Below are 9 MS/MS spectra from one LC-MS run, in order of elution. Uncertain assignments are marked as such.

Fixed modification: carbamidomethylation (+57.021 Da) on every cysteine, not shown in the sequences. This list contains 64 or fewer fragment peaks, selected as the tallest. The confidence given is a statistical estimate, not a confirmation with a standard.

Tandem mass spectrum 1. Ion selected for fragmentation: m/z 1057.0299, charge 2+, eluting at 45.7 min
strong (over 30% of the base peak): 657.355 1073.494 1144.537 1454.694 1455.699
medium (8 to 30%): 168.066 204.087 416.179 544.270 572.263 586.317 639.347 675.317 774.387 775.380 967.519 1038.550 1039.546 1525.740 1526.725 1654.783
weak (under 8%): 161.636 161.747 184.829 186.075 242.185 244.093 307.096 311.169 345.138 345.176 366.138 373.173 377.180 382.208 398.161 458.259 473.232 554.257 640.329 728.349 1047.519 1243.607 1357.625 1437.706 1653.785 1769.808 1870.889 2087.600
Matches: not identified

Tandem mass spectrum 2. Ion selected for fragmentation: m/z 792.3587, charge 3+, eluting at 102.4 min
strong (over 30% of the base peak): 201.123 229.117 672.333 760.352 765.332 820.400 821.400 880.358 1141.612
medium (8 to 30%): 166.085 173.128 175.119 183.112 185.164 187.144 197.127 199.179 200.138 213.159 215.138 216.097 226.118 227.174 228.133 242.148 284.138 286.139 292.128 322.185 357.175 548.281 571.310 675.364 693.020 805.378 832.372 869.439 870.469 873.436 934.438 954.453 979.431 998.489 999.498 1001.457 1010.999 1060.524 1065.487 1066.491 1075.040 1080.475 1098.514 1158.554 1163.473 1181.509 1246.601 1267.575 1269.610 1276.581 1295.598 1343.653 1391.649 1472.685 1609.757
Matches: unidentified

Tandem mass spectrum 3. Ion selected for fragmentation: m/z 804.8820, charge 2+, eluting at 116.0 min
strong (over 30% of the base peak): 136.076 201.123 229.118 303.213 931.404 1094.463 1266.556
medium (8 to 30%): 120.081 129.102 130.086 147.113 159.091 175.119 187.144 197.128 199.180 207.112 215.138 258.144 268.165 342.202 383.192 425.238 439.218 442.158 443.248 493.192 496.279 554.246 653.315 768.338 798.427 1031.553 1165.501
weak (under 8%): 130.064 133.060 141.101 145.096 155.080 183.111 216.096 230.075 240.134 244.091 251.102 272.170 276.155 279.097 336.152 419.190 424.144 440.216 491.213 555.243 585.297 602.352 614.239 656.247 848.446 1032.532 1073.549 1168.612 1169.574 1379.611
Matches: no reliable match
A peptide near this m/z would explain some peaks: DLLTAYYDVDYEK, 2+, precursor 804.38. Ions: 147.113 (y1), 229.118 (b2), 276.155 (y2), 342.202 (b3), 439.218 (y3), 443.248 (b4), 554.246 (y4), 653.315 (y5), 768.338 (y6), 931.404 (y7), 1094.463 (y8), 1165.501 (y9), 1266.556 (y10)

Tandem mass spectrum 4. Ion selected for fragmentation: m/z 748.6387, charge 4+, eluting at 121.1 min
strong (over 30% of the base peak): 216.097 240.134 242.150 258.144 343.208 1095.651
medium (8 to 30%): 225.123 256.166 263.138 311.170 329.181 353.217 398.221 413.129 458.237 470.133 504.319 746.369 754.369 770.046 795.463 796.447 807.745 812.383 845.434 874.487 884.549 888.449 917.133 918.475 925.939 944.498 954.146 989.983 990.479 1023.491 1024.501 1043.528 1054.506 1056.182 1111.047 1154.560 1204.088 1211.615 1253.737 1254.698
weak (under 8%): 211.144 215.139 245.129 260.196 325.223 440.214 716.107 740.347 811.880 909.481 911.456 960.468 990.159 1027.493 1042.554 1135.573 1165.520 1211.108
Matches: no reliable match

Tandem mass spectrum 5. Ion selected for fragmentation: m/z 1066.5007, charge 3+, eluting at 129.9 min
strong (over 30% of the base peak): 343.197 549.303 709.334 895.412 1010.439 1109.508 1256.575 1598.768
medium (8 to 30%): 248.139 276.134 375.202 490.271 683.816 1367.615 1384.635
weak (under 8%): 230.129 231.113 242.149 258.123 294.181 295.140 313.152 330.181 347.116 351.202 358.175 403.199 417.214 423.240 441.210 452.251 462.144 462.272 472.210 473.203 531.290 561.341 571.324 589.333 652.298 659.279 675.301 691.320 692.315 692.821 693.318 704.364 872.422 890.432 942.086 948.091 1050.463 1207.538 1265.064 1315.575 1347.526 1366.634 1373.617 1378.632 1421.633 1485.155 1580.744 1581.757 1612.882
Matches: no confident match

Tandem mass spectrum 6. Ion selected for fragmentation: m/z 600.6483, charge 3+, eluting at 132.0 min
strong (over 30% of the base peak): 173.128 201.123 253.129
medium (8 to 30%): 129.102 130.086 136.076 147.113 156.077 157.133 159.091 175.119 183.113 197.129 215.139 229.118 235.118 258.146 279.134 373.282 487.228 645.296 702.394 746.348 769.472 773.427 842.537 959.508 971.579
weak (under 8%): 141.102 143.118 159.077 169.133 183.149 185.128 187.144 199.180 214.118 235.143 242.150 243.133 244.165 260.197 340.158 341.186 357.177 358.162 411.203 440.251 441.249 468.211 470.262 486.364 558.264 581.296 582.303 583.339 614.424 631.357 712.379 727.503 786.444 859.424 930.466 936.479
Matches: unassigned

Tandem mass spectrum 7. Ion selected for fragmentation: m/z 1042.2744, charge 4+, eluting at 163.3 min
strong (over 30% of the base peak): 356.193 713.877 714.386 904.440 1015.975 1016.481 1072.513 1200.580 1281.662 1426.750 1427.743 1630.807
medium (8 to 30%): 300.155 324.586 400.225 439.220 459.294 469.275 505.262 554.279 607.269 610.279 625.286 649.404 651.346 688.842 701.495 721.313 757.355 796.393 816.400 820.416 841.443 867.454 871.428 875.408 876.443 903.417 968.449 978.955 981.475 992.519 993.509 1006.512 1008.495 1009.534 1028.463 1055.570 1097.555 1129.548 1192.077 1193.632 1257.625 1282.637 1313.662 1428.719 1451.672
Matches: no peptide assigned

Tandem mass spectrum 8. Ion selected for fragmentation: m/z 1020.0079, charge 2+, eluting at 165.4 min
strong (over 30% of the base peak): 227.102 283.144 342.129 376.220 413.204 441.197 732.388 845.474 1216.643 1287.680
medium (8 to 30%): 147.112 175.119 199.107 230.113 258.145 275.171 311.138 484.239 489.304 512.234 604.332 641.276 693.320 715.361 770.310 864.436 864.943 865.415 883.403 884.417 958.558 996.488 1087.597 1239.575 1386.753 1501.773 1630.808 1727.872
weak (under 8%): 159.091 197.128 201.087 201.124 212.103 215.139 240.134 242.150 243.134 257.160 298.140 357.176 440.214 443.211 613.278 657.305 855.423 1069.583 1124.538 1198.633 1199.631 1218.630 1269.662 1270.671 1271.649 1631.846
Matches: {"FYPEDVAEELIQDITQK isolated at M+1": "high"}
Matched intensity: 81%
Residues whose order the peaks leave open: F1-Y2
Matched peaks: 147.112 (y1), 197.128 (int IT-18), 199.107 (int PE-28), 201.087 (int AE), 212.103 (int TQ-18), 215.139 (int IT), 227.102 (int PE), 230.113 (int TQ), 242.150 (int IQ), 243.134 (int EL), 257.160 (y2-18), 258.145 (y2-17), 275.171 (y2), 283.144 (a2), 311.138 (b2), 342.129 (int PED), 357.176 (int IQD), 376.220 (y3), 441.197 (int PEDV), 443.211 (int AEEL), 489.304 (y4), 512.234 (int PEDVA), 604.332 (y5), 641.276 (int PEDVAE), 715.361 (y6-17), 732.388 (y6), 845.474 (y7), 855.423 (y15-18^2+), 864.436 (y15^2+), 864.943 (y15^2+ isotope), 958.558 (y8), 1069.583 (y9-18), 1087.597 (y9), 1198.633 (y10-18), 1199.631 (y10-17), 1216.643 (y10), 1269.662 (y11-18), 1270.671 (y11-17), 1287.680 (y11), 1386.753 (y12), 1501.773 (y13), 1630.808 (y14), 1727.872 (y15)

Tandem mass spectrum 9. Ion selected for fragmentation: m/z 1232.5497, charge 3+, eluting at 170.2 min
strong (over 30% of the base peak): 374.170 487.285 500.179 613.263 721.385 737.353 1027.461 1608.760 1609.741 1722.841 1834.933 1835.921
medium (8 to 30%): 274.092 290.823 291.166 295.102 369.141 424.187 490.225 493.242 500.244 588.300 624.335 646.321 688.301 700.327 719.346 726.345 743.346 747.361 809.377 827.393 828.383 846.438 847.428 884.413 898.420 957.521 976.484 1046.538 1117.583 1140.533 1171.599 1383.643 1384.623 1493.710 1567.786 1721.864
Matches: none found

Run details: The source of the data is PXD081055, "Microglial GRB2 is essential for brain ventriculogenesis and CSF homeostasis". This sample is of Mus musculus origin. The study asks how loss of the adaptor protein GRB2 in microglia affects brain development and cerebrospinal fluid homeostasis. Whole brains from control (Grb2 fl/fl) mice and hydrocephalic mice with microglia-specific Grb2 deletion (Cx3cr1-Cre Grb2 fl/fl) were compared by label-free proteomics. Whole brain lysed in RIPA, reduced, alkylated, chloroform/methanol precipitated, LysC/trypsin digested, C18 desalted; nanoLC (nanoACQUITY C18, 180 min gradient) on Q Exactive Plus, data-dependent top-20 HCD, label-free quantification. The peptides come from proteins digested with trypsin. Note that the data were acquired on Q Exactive Plus with HCD fragmentation.